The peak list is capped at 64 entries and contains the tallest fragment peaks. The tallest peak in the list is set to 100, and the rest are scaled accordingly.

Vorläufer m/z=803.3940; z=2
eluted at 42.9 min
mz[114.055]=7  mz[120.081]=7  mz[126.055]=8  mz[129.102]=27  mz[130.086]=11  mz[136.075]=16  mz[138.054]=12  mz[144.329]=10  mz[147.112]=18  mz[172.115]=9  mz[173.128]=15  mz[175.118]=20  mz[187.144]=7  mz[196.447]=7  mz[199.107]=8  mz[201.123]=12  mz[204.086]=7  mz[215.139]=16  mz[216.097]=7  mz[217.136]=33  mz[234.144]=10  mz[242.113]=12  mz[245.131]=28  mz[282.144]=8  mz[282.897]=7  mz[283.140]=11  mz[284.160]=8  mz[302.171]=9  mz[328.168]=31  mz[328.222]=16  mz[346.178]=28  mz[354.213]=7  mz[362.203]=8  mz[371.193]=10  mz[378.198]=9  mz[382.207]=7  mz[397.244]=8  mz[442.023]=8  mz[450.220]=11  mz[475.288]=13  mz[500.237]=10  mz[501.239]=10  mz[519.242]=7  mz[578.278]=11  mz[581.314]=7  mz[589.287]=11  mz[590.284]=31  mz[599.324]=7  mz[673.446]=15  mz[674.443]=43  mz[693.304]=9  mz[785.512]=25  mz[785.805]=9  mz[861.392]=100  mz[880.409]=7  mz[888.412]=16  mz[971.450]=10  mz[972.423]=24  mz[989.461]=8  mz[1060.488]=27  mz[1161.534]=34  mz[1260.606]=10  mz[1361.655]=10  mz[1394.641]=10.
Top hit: MLTVTAQPADQSESK (99%)
Elemental formula: C66H112N18O26S | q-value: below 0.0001 | Measured neutral mass: 1604.773 Da
Peak labels: 129.102: y1-18, 130.086: y1-17, 147.112: y1, 173.128: internal TV-28, 187.144: internal LT-28, 201.123: internal TV, 215.139: internal LT, 216.097: internal QS, 217.136: a2, 234.144: y2, 245.131: b2, 284.160: internal TVT-18, 302.171: internal TVT, 328.168: b3-18, 346.178: b3, 450.220: y4, 578.278: y5, 599.324: b6-18, 693.304: y6, 861.392: y8, 971.450: y9-18, 972.423: y9-17, 989.461: y9, 1060.488: y10, 1161.534: y11, 1260.606: y12, 1361.655: y13

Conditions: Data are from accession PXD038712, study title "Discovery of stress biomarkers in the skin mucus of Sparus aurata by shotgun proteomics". Sample from Sparus aurata. The digest was prepared with trypsin. The peptides were measured on Q Exactive.